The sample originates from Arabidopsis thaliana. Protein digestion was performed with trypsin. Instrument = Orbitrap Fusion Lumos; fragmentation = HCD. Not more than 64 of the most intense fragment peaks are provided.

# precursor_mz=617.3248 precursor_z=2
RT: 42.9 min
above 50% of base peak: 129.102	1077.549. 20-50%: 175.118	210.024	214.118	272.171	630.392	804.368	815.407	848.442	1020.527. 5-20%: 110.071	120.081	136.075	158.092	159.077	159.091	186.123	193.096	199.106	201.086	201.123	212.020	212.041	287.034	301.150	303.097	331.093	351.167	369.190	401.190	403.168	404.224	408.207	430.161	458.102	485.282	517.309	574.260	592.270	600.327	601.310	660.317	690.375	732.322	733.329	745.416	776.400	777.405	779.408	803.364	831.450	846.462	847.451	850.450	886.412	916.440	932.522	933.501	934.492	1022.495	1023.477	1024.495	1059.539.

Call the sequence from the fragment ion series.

Precursor neutral mass is 1232.635 Da (m/z 617.3248, charge state 2+).

With water plus a proton (19.018) as the starting point, the y ladder from the C-terminus reads:
y1 175.118: +156.100 = R
y3 404.224: +229.106 = a gap, perhaps Q + T
y4 517.309: +113.085 = L/I
y5 630.392: +113.083 = L/I
y6 745.416: +115.024 = D
y7 846.462: +101.046 = T
y8 933.501: +87.039 = S
y9 1020.527: +87.026 = S
y10 1077.549: +57.022 = G
Intact peptide (MH+) less the final y ion: 156.09 = V with the terminal +57.02

Start at 1.007 (a proton) and follow the b series from the N-terminus:
b2 214.118: +213.111 = a gap, perhaps G + R, or N + V
b3 301.150: +87.032 = S
b? 1059.539: +758.389 = a gap of unknown composition
Last b -> MH+ - H2O (whole peptide): 156.09 = R

Partial sequence: [+57.0215]-VGSSTDLL<229.106>R. I and L are not distinguished.

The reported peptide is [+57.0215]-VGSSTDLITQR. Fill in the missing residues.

229.106: TQ, 229.106 by calculation
Its calculated mass is 1232.636 Da, and the precursor gives 1232.635.

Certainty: probable
Peak labels: 175.118 y1 +R | 404.224 y3 +TQ | 517.309 y4 +I | 630.392 y5 +L | 745.416 y6 +D | 846.462 y7 +T | 933.501 y8 +S | 1020.527 y9 +S | 1077.549 y10 +G | 214.118 b2 +[+57.0215]-VG | 301.150 b3 +S | 1059.539 b10 | 158.092 y1-NH3 | 129.102 a1 | 186.123 a2